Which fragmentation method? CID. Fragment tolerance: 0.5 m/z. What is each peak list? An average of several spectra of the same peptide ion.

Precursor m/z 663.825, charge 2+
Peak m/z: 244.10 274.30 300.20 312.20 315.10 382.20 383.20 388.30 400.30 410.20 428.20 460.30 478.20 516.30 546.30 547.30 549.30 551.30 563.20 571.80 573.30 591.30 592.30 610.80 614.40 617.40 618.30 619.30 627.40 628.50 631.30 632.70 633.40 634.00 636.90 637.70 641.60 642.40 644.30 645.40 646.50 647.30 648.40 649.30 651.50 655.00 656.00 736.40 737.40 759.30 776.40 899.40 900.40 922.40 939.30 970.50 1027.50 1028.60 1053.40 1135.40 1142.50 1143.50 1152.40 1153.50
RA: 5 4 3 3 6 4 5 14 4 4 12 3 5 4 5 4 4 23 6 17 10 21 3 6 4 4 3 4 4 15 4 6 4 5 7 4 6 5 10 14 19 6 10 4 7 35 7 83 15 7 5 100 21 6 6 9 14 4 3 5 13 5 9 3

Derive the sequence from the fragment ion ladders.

With a charge of 2+, the precursor at m/z 663.825 amounts to 1325.635 Da as a neutral molecule.

Series: y; read from: C-terminus; start: water plus a proton (19.018):
y2 274.30: +255.28 = a gap (could be R + V, in either order)
y3 388.30: +114.00 = N
y4 551.30: +163.00 = Y
y6 736.40: +185.10 = a gap (could be A + N, or G + K/Q, in either order)
y7 899.40: +163.00 = Y
y8 970.50: +71.10 = A
y9 1027.50: +57.00 = G
y10 1142.50: +115.00 = D
Subtracting the last y ion from MH+: 184.14 = a gap (could be A + L/I, or P + S, in either order)

Reading from the N-terminal end, the b series starts at a proton (1.007):
b? 300.20: +299.19 = a gap (could be L/I + W, in either order)
b? 428.20: +128.00 = a gap (could be K/Q, or A + G, in either order)
b? 591.30: +163.10 = Y
b? 776.40: +185.10 = a gap (could be A + N, or G + K/Q, in either order)
b? 939.30: +162.90 = Y
b? 1053.40: +114.10 = N
b? 1152.40: +99.00 = V
End of the b ladder to MH+ - H2O: 156.23 = R

Result: [184.14 Da]DGAY[185.10 Da]YNVR, incomplete where a mass is shown.

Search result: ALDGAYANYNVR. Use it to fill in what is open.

Gap 184.14 -> AL (184.121)
Gap 185.10 -> AN (185.080)
The whole peptide comes to 1325.636 Da, against 1325.635 measured.

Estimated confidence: 0.99
Annotation: 274.30: y2, 388.30: y3, 551.30: y4, 736.40: y6, 899.40: y7, 970.50: y8, 1027.50: y9, 1142.50: y10, 571.80: y10++, 628.50: y11++, 300.20: b3, 428.20: b5, 591.30: b6, 776.40: b8, 939.30: b9, 1053.40: b10, 1152.40: b11, 648.40: y5-NH3, 410.20: b5-H2O, 573.30: b6-H2O, 644.30: b7-H2O, 759.30: b8-NH3, 922.40: b9-NH3, 400.30: a5, 655.00: p-H2O++, 592.30: b6 iso1, 649.30: y5-NH3 iso1, 737.40: y6 iso1, 900.40: y7 iso1, 1028.60: y9 iso1, 1143.50: y10 iso1, 1153.50: b11 iso1